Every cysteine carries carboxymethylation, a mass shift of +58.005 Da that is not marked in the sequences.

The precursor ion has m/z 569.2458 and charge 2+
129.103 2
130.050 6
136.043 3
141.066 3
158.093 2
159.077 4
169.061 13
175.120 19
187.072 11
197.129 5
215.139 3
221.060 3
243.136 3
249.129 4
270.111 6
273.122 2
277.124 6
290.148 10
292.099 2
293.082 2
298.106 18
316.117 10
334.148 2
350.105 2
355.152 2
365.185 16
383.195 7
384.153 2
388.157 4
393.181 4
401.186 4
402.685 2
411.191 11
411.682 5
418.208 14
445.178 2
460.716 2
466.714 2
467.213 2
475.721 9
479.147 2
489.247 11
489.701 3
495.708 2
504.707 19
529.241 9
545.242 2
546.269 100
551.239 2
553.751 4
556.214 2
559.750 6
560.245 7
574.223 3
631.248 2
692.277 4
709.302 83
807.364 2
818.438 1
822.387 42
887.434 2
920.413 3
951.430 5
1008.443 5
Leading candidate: EGELM(diox)GAQDR
Assignment confidence: very likely, 90%
Mods: dioxidation on M5; Chemical formula: C43H72N14O20S; Explained intensity: 76%; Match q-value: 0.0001; Order taken from the database: none
Ions assigned:
129.103 2 unknown
130.050 6 unknown
136.043 3 unknown
141.066 3 unknown
158.093 2 y1-NH3
159.077 4 a2
169.061 13 b2-H2O
175.120 19 y1
187.072 11 b2
197.129 5 unknown
215.139 3 internal EL-CO
221.060 3 internal M(diox)G
243.136 3 internal EL
249.129 4 internal LM(diox)-CO
270.111 6 unknown
273.122 2 y2-NH3
277.124 6 internal LM(diox)
290.148 10 y2
292.099 2 internal M(diox)GA
293.082 2 unknown
298.106 18 b3-H2O
316.117 10 b3
334.148 2 internal LM(diox)G
350.105 2 unknown
355.152 2 y6++
365.185 16 unknown
383.195 7 unknown
384.153 2 unknown
388.157 4 unknown
393.181 4 unknown
401.186 4 y3-NH3
402.685 2 y7-H2O++
411.191 11 b4-H2O
411.682 5 unknown
418.208 14 y3
445.178 2 unknown
460.716 2 unknown
466.714 2 unknown
467.213 2 y8-H2O++
475.721 9 unknown
479.147 2 unknown
489.247 11 y4
489.701 3 unknown
495.708 2 unknown
504.707 19 unknown
529.241 9 y5-NH3
545.242 2 unknown
546.269 100 y5
551.239 2 unknown
553.751 4 unknown
556.214 2 unknown
559.750 6 unknown
560.245 7 precursor-H2O++
574.223 3 b5-H2O
631.248 2 b6-H2O
692.277 4 y6-NH3
709.302 83 y6
807.364 2 unknown
818.438 1 unknown
822.387 42 y7
887.434 2 unknown
920.413 3 unknown
951.430 5 y8
1008.443 5 y9

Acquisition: Taxonomy: Sus scrofa. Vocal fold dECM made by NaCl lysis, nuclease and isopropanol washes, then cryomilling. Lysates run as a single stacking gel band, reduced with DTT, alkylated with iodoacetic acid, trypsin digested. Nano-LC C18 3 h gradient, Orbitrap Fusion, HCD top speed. Experimental condition: material: small intestinal submucosa; treatment: decellularized (commercial). The peptides come from proteins digested with trypsin. Measured on Orbitrap Fusion.